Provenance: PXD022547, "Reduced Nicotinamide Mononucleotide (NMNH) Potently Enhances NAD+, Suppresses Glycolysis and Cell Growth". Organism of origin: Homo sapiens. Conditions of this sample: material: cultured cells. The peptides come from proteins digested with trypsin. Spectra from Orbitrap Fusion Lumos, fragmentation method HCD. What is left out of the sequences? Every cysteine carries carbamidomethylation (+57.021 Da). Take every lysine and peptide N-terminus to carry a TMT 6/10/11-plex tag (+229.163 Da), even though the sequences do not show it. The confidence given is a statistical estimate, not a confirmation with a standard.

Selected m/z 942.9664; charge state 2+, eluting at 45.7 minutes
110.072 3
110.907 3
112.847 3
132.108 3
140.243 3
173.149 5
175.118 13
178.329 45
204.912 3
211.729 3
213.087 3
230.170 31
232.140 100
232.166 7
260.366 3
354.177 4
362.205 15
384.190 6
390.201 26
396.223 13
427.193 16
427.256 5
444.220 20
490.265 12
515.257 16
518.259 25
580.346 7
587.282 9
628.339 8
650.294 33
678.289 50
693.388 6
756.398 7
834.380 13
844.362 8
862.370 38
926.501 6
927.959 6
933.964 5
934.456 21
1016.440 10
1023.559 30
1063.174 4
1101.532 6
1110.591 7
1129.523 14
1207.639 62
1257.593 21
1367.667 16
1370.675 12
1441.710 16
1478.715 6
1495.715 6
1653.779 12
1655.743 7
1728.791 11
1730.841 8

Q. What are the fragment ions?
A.
| m/z | ion |
|---|---|
| 175.118 | y1 |
| 232.140 | y2 |
| 444.220 | y4 |
| 515.257 | y5 |
| 628.339 | y6 |
| 756.398 | y7 |
| 926.501 | y9 |
| 1023.559 | y10 |
| 1110.591 | y11 |
| 1207.639 | y12 |
| 1367.667 | y13 |
| 1495.715 | y14 |
| 390.201 | b1 |
| 518.259 | b2 |
| 678.289 | b3 |
| 862.370 | b5 |
| 1016.440 | b7 |
| 1129.523 | b8 |
| 1257.593 | b9 |
| 1370.675 | b10 |
| 1441.710 | b11 |
| 1653.779 | b13 |
| 427.193 | y4-NH3 |
| 1478.715 | y14-NH3 |
| 844.362 | b5-H2O |
| 362.205 | a1 |
| 490.265 | a2 |
| 650.294 | a3 |
| 834.380 | a5 |
| 1101.532 | a8 |
| 933.964 | precursor-H2O++ |
| 934.456 | precursor-NH3++ |
| 213.087 | internal-PD |
| 396.223 | internal-PGLQ |
| 580.346 | internal-PGLQLA |
| 230.170 | whole tag |

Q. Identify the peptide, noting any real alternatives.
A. CQCPSPGLQLAPDGR (0.99)